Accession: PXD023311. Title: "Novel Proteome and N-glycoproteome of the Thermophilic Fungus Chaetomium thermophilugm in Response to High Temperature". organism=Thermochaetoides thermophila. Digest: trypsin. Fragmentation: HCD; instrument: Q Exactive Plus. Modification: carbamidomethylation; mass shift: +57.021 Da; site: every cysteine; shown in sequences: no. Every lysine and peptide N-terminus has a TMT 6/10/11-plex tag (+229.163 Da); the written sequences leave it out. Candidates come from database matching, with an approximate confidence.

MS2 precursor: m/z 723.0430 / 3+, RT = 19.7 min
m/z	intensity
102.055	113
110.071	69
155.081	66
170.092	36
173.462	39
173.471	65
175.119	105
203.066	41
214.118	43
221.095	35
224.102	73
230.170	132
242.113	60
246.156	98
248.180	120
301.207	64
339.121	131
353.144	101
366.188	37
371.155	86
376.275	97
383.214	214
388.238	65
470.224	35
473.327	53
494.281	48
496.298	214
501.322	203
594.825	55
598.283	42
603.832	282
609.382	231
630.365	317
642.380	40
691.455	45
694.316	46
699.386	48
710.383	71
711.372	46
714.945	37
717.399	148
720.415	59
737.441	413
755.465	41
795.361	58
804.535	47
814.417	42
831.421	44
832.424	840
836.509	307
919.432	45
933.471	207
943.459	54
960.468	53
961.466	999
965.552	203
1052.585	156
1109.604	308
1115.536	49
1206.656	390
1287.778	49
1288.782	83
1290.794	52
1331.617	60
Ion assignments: y1 at 175.119; y2 at 246.156; y3 at 383.214; y4 at 496.298; y5 at 609.382; y6 at 737.441; y7 at 836.509; y8 at 965.552; y9 at 1052.585; y10 at 1109.604; y11 at 1206.656; y11^2 at 603.832; b1 at 301.207; b2 at 388.238; b3 at 501.322; b4 at 630.365; b5 at 717.399; b6 at 832.424; b7 at 961.466; b9 at 1115.536; b11 at 1331.617; y3-NH3 at 366.188; y6-NH3 at 720.415; y11-H2O^2 at 594.825; b5-H2O at 699.386; b6-H2O at 814.417; b7-H2O at 943.459; a3 at 473.327; a7 at 933.471; int PG at 155.081; int SD at 203.066; int PGS-H2O at 224.102; int PGS at 242.113; int EPGS at 371.155; int PGSEV at 470.224; int PGSEVQ at 598.283; immonium E at 102.055; immonium H at 110.071; cleaved tag at 230.170
Best match: ASLESDEPGSEVQLLHAR
Match confidence: 0.99
Competing matches: none found
PTMs: only the fixed ones
Elemental formula: C89[13C]4H152N25[15N]O33
Monoisotopic mass: 2166.1120 Da
Precursor error: -2.2 ppm
Matched intensity: 83%
Cleavages seen: 17 of 17
Taxon: Chaetomium thermophilum